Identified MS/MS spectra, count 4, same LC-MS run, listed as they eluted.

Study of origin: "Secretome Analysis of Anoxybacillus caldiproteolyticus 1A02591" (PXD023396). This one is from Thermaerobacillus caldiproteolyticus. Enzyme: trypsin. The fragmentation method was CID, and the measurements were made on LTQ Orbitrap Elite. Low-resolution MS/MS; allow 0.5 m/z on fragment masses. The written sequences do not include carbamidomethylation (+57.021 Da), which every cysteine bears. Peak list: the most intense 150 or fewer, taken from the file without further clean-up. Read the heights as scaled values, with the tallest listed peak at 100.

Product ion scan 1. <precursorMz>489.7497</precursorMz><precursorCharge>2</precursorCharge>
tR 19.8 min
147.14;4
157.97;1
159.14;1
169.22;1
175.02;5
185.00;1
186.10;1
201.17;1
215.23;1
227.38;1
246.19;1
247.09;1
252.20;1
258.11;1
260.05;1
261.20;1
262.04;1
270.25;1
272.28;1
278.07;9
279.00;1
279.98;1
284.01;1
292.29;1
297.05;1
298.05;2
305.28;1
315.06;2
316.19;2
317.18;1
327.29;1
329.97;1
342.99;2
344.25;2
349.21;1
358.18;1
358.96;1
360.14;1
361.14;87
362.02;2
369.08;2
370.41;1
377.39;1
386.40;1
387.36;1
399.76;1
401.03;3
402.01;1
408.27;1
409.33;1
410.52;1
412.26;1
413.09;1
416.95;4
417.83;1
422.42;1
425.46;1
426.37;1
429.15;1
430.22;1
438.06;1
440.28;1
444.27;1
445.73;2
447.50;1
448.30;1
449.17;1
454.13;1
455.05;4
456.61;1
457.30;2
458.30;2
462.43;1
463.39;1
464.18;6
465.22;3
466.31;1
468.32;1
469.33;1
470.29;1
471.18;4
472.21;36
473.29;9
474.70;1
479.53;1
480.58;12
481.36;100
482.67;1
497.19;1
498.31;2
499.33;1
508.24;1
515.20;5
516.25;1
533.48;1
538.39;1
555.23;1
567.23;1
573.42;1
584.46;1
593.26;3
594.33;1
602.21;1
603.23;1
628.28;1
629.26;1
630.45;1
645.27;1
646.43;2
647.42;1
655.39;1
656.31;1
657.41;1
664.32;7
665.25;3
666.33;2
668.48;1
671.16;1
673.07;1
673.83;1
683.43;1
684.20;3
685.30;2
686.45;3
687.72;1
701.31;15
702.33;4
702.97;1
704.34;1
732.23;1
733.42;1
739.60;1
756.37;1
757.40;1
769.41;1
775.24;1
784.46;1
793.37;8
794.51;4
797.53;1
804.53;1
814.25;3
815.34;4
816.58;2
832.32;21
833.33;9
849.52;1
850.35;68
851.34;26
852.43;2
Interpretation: KGEAESVMK
P(correct): 99%
Chemical formula: C40H71N11O15S; Mass error: -0.3 ppm; Matched intensity: 36%; Backbone bonds with an ion: 7 of 8
Assigned peaks: 147.14 [y1], 278.07 [y2], 464.18 [y4], 593.26 [y5], 664.32 [y6], 793.37 [y7], 850.35 [y8], 515.20 [b5], 701.31 [b7], 832.32 [b8], 298.05 [b3-NH3], 684.20 [b7-NH3], 814.25 [b8-H2O], 815.34 [b8-NH3], 480.58 [precursor-H2O++], 516.25 [b5 M+1], 594.33 [y5 M+1], 665.25 [y6 M+1], 702.33 [b7 M+1], 794.51 [y7 M+1], 851.34 [y8 M+1]

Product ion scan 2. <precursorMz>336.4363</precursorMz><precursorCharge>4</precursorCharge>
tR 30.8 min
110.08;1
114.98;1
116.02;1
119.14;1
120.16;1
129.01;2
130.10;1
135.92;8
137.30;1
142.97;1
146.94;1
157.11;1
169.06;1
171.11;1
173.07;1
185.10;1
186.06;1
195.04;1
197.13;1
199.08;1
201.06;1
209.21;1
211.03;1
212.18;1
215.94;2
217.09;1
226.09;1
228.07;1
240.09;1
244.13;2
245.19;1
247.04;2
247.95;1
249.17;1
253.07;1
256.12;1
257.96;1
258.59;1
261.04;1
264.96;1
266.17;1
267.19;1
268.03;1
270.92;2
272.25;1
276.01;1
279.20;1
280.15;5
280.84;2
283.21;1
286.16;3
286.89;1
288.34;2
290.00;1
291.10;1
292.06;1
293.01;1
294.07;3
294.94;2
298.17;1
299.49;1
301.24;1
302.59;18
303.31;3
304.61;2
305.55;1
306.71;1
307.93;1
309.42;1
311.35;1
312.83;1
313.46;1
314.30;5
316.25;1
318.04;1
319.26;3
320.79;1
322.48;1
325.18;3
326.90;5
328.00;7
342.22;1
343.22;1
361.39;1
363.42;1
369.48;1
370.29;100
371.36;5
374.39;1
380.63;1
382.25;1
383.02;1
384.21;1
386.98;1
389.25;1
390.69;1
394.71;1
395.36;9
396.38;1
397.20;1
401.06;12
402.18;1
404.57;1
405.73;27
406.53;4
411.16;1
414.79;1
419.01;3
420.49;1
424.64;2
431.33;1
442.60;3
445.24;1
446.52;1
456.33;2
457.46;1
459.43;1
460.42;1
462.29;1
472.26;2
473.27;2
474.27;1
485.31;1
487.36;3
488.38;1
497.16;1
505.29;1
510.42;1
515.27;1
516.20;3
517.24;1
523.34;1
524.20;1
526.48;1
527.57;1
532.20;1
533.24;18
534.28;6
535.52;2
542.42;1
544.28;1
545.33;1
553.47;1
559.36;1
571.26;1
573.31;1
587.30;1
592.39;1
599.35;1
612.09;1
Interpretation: AAINYAIEHGRK
P(correct): 95%
Chemical formula: C59H95N19O17; Mass error: +0.6 ppm; Matched intensity: 57%; Backbone bonds with an ion: 5 of 11
Assigned peaks: 303.31 [y2], 405.73 [y7++], 487.36 [y8++], 401.06 [y10+++], 533.24 [b5], 302.59 [b6++], 370.29 [b4 or y6++], 395.36 [y10-H2O+++ or y10-NH3+++], 135.92 [immonium Y], 534.28 [b5 M+1]

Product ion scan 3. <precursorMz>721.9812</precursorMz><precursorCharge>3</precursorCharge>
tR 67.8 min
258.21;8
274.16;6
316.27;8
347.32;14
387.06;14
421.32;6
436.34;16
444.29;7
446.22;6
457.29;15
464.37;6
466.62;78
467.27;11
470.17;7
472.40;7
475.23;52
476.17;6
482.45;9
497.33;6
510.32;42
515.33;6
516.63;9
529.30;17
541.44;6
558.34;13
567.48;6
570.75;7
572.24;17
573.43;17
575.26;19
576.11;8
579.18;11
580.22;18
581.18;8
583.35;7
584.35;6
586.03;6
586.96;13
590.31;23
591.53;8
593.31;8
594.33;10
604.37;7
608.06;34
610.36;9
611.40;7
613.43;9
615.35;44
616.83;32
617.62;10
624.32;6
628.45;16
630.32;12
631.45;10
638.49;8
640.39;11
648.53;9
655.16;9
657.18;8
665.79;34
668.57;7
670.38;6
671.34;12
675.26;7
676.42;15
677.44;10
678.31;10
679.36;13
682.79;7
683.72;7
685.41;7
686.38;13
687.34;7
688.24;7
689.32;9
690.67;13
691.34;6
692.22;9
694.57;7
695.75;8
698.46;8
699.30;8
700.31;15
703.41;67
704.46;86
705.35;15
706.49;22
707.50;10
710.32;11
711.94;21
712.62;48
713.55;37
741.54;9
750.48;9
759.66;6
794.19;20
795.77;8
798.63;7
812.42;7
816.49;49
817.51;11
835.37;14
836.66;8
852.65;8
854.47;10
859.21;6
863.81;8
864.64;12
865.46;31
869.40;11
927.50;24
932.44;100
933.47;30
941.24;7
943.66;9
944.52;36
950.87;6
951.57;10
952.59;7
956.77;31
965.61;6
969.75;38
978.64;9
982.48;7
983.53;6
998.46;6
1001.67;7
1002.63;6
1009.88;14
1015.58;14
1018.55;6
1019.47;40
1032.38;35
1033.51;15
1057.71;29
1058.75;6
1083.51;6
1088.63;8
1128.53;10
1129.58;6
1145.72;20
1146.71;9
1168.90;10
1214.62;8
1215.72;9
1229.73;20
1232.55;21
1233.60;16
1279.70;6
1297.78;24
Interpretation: YAGENNYGYLSPEMENNAK
P(correct): 90%
Chemical formula: C93H134N24O34S; Mass error: +0.1 ppm; Matched intensity: 24%; Backbone bonds with an ion: 10 of 18
Assigned peaks: 446.22 [y4], 575.26 [y5], 706.49 [y6], 835.37 [y7], 932.44 [y8], 1019.47 [y9], 510.32 [y9++], 648.53 [y11++], 421.32 [b4], 812.42 [b7], 869.40 [b8], 1032.38 [b9], 516.63 [b9++], 573.43 [b10++], 1232.55 [b11], 616.83 [b11++], 665.79 [b12++], 689.32 [y6-NH3], 274.16 [b3-H2O], 608.06 [b11-H2O++], 576.11 [y5 M+1], 707.50 [y6 M+1], 933.47 [y8 M+1], 1033.51 [b9 M+1], 1233.60 [b11 M+1]

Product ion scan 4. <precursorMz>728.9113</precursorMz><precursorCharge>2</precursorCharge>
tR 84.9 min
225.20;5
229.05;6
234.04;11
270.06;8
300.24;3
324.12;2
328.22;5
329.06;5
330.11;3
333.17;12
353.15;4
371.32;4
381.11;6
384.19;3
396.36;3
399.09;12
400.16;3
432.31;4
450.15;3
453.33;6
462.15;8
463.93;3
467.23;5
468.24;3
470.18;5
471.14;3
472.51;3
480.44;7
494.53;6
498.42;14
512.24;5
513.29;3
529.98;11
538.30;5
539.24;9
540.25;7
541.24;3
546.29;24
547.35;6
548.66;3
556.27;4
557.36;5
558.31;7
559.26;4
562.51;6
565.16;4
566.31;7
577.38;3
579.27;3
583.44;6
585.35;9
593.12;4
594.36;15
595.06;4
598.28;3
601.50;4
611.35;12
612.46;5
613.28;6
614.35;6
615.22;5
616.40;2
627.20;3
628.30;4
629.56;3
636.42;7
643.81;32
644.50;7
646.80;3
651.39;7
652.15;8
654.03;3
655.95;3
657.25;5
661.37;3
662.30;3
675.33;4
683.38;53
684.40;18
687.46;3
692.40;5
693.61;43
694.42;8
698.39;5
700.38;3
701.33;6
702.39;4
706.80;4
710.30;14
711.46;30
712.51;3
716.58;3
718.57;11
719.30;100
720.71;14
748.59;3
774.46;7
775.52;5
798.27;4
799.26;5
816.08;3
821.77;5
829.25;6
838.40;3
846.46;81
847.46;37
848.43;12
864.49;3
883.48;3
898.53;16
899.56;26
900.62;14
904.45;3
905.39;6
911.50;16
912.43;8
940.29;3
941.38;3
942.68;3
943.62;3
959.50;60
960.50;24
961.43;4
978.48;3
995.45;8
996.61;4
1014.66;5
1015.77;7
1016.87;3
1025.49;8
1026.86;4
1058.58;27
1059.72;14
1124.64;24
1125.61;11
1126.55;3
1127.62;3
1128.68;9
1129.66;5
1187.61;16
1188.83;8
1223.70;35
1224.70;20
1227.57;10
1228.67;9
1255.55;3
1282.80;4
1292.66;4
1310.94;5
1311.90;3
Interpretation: GLVEVLYHNVVSK
P(correct): 99%
Chemical formula: C67H109N17O19; Mass error: -0.4 ppm; Matched intensity: 45%; Backbone bonds with an ion: 10 of 12
Assigned peaks: 234.04 [y2], 333.17 [y3], 432.31 [y4], 546.29 [y5], 683.38 [y6], 846.46 [y7], 959.50 [y8], 1058.58 [y9], 529.98 [y9++], 1187.61 [y10], 643.81 [y11++], 399.09 [b4], 498.42 [b5], 611.35 [b6], 774.46 [b7], 911.50 [b8], 1025.49 [b9], 1124.64 [b10], 1223.70 [b11], 585.35 [y10-H2O++], 1292.66 [b12-H2O], 371.32 [a4], 594.36 [y10++ or b6-NH3], 400.16 [b4 M+1], 547.35 [y5 M+1], 612.46 [b6 M+1], 684.40 [y6 M+1], 847.46 [y7 M+1], 912.43 [b8 M+1], 960.50 [y8 M+1], 1059.72 [y9 M+1], 1125.61 [b10 M+1], 1224.70 [b11 M+1]